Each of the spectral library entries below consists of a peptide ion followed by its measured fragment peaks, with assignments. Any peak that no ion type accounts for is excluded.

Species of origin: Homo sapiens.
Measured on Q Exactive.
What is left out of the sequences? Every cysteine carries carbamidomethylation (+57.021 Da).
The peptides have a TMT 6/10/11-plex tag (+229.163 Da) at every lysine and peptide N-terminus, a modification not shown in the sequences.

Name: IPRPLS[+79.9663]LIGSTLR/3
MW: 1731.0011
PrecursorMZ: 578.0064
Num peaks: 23
112.087 15 immonium R-NH3
143.118 8 internal IG-CO
157.109 6 y1-H2O
158.092 25 y1-NH3
171.113 6 internal IG
175.119 100 y1
183.149 16 internal PL-CO
211.144 8 internal PL
230.170 88 intact tag
254.162 8 internal PR
271.176 8 y2-NH3
288.204 8 y2
298.708 16 b3 2+
315.259 27 a1
343.254 59 b1
438.287 15 b6-H3PO4 2+
476.280 6 y4
533.304 35 y5
545.349 36 precursor-H3PO4 3+
646.389 30 y6
759.471 12 y7
828.495 12 y8-H3PO4
1038.629 12 y10-H3PO4
Match probability: 99%

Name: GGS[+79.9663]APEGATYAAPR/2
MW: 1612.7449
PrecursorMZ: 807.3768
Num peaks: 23
102.056 5 immonium E
112.087 10 immonium R-NH3
136.076 23 immonium Y
158.093 13 y1-NH3
169.097 4 internal AP
175.119 29 y1
230.170 100 intact tag
255.145 28 y2-NH3
259.197 4 a1
272.172 16 y2
287.192 15 b1
316.219 10 a2
326.183 8 y3-NH3
343.209 6 y3
344.214 18 b2
413.235 43 b3-H3PO4
484.273 25 b4-H3PO4
749.392 5 y7
758.392 34 precursor-H3PO4 2+
767.397 21 b7-H3PO4
1032.512 14 y10
1103.547 10 y11
1173.574 6 b11-H3PO4
Match probability: 99%

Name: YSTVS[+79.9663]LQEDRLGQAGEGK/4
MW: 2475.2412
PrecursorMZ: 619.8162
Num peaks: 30
101.071 24 immonium Q
102.055 17 immonium E
136.076 3 immonium Y
159.077 11 internal GE-CO
169.061 6 internal GE-H2O
187.071 15 internal GE
230.170 41 intact tag
240.098 3 internal QE-H2O
258.109 5 internal QE
272.668 3 y3-H2O 2+
376.276 35 y1
393.234 7 b1
433.298 100 y2
480.265 9 b2
544.331 5 y3-H2O
553.319 5 a3
562.340 17 y3
563.300 6 b3-H2O
572.835 3 y9 2+
581.314 29 b3
601.350 3 y4-H2O
630.348 3 y10 2+
680.382 8 b4
690.401 5 y5
694.870 4 y11 2+
749.405 11 b5-H3PO4
844.947 3 b13-H3PO4 2+
845.446 4 b13-H3PO4 2+ isotope
862.488 8 b6-H3PO4
1234.615 3 b9-H3PO4
Match probability: 99%